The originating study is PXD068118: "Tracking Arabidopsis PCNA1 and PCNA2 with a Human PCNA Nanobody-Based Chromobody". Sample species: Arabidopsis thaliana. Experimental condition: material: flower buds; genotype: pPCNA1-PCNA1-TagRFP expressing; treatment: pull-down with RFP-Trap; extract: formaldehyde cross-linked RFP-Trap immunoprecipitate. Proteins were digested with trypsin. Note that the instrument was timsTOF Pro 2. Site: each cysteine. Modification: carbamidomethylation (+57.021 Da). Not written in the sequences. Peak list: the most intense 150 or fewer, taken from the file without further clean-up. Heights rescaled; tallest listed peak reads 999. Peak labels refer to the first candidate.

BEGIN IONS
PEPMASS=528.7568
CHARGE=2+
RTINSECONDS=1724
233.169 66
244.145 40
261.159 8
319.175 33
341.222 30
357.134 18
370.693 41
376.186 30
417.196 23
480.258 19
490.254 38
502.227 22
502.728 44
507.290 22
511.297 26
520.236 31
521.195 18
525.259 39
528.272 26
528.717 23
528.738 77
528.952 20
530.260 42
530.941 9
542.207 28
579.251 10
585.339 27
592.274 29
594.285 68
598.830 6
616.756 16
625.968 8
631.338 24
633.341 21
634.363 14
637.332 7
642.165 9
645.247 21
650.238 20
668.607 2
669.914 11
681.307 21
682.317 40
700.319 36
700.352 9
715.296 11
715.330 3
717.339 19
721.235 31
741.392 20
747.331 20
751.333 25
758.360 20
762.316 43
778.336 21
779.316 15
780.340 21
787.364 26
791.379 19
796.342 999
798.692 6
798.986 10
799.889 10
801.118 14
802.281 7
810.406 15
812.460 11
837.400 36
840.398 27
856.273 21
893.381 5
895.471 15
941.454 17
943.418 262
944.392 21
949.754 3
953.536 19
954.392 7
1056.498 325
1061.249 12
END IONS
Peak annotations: a2 233.169, b2 261.159, b3 376.186, b5-H2O 502.227, b5 520.236, y5 594.285, y6 681.307, y7-H2O 778.336, y7-NH3 779.316, y7 796.342, y8 943.418, parent 1056.498
Top candidate: LFN(+0.98)SGNFEK - very high, 99%
Modified residues: deamidation on N3 | Elemental formula: C48H69N11O16 | Calculated monoisotopic mass: 1055.4924 Da | Cleavages seen: 5 of 8 | Measured neutral mass: 1055.499 Da | Residues the ladder does not order: N6-K9